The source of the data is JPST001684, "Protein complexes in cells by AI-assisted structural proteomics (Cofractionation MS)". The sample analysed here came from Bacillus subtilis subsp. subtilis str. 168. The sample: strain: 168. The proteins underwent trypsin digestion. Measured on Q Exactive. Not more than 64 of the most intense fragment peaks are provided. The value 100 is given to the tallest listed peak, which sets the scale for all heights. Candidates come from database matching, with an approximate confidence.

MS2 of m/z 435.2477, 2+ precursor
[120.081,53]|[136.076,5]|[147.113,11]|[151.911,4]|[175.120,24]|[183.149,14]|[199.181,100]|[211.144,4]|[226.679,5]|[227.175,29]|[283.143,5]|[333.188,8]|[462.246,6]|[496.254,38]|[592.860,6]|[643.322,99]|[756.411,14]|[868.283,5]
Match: ILFYTGR
Estimated confidence: 0.99
Monoisotopic mass: 868.4807 Da; Source protein: Elongation factor G (fusA, P80868); Protein's organism: Bacillus subtilis; Measured neutral mass: 868.481 Da
Assigned peaks:
  175.120 y(1)
  333.188 y(3)
  496.254 y(4)
  643.322 y(5)
  756.411 y(6)
  227.175 b(2)
  199.181 a(2)
  120.081 imm(F)
  136.076 imm(Y)